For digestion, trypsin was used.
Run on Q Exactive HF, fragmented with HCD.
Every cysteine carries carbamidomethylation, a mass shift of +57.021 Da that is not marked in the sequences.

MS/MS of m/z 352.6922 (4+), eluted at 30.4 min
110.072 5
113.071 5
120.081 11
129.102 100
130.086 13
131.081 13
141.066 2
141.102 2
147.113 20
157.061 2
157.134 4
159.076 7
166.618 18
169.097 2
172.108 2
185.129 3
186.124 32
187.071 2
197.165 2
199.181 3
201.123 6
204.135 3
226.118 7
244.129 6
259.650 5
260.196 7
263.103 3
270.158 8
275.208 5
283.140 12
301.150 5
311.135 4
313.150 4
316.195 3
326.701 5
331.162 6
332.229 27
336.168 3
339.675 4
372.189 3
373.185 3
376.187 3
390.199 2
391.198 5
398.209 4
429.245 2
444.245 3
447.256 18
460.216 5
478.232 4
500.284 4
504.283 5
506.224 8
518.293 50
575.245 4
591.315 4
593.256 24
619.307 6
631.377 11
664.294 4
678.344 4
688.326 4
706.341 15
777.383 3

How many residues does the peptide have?
13 residues long.

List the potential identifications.
ASDKFDIIADGKK (confidence 0.99)

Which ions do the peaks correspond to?
imm. F (120.081); y1-H2O (129.102); y1-NH3 (130.086); a2 (131.081); b2-H2O (141.066); y1 (147.113); b2 (159.076); y3^2+ (166.618); y5^2+ (259.650); y2 (275.208); int. DGK (301.150); int. SDK-H2O (313.150); y6^2+ (316.195); int. SDK (331.162); y3 (332.229); int. ADGK (372.189); int. FDI (376.187); int. DKF (391.198); y4-H2O (429.245); y4 (447.256); int. SDKF (478.232); y5-H2O (500.284); int. KFDI (504.283); int. DKFD (506.224); y5 (518.293); y6 (631.377); b6 (664.294); b7 (777.383)

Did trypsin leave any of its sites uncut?
2, C-terminal to K4 and K12.